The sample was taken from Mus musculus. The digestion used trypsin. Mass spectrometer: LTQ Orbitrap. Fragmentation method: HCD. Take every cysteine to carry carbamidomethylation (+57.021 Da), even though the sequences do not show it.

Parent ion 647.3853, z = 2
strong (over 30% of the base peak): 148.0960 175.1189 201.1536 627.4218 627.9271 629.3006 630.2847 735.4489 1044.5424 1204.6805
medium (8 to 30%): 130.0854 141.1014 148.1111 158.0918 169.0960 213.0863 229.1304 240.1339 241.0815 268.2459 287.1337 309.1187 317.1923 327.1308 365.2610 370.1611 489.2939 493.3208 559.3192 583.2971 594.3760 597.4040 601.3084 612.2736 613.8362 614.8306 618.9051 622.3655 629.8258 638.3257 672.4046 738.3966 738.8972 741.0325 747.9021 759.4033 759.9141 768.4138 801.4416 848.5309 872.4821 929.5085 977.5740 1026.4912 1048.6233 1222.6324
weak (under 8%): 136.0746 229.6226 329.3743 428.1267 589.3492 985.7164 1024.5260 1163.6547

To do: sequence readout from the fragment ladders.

The neutral mass calculated from the precursor m/z 647.3853 and charge 2+ is 1292.756 Da.

For the y series, read from the C-terminus and start from water plus a proton (19.018):
y1 175.1189: +156.1011 = R
y3 317.1923: +142.0734 = maybe A + A
y5 559.3192: +242.1269 = a gap, perhaps E + L/I, or K + N
y6 672.4046: +113.0854 = L/I
y7 801.4416: +129.0370 = E
y8 929.5085: +128.0669 = Q
y9 1044.5424: +115.0339 = D
y10 1204.6805: +160.1381 = K(+32.06)
From the last y ion up to MH+: 89.08 = G with the terminal +32.06

b series (read from the N-terminus; start 1.007, a proton):
b(n) 365.2610: +364.2537 = an open gap
b(n) 493.3208: +128.0598 = Q
b(n) 622.3655: +129.0447 = E
b(n) 735.4489: +113.0834 = L/I
b(n) 848.5309: +113.0820 = L/I
b(n) 977.5740: +129.0431 = E
b(n) 1048.6233: +71.0493 = A
Whole peptide (MH+, less water) minus the last b ion: 227.13 = a gap, perhaps A + R, or L/I + N, or Q + V

The complement of y 175.1189 lies 71.03 from b 1048.6233: A

We match the spectrum to [+32.0564]-GK[+32.0564]DQELLEAAR, calculated mass 1292.754 Da. The ladders do not distinguish L from I.

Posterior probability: 90%
Ion assignments: y(1) at 175.1189, y(3) at 317.1923, y(5) at 559.3192, y(6) at 672.4046, y(7) at 801.4416, y(8) at 929.5085, y(9) at 1044.5424, y(10) at 1204.6805, b(3) at 365.2610, b(4) at 493.3208, b(5) at 622.3655, b(6) at 735.4489, b(7) at 848.5309, b(8) at 977.5740, b(8)(2+) at 489.2939, b(9) at 1048.6233, y(1)-NH3 at 158.0918, y(2)-NH3 at 229.1304